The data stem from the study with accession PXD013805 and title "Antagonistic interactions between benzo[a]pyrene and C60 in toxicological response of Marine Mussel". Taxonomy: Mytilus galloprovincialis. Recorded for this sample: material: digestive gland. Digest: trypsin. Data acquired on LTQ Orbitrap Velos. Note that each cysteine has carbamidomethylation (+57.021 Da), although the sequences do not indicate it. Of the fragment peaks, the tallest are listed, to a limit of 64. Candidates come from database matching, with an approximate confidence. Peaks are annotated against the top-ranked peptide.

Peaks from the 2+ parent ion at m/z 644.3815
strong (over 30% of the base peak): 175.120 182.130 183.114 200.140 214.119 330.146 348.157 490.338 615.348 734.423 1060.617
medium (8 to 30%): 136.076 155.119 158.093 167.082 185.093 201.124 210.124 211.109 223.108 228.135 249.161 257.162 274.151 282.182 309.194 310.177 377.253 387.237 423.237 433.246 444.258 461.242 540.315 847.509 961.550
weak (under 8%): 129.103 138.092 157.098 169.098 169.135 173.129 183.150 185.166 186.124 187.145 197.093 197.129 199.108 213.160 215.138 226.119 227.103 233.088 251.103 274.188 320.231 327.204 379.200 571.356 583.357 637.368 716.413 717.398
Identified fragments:
mz,ion
175.120,y1 +R
274.188,y2 +V
637.368,y5 +SYI
734.423,y6 +P
847.509,y7 +I
961.550,y8 +N
1060.617,y9 +V
228.135,b2 +QV
327.204,b3 +V
158.093,y1-NH3
257.162,y2-NH3
716.413,y6-H2O
717.398,y6-NH3
210.124,b2-H2O
211.109,b2-NH3
309.194,b3-H2O
310.177,b3-NH3
423.237,b4-H2O
200.140,a2
330.146,PSY-H2O internal
348.157,PSY internal
461.242,IPSY internal
136.076,imm Y
Assignment: QVVNIPSYIVR
Assignment confidence: firm
PTMs: none
Chemical formula: C59H98N16O16
Error: +10.7 ppm
Backbone bonds with an ion: 7 of 10
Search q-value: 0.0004
Taxon: Mytilus galloprovincialis
Observed mass: 1286.748 Da
Stretches of unproven order: Q1-V2, S7-I9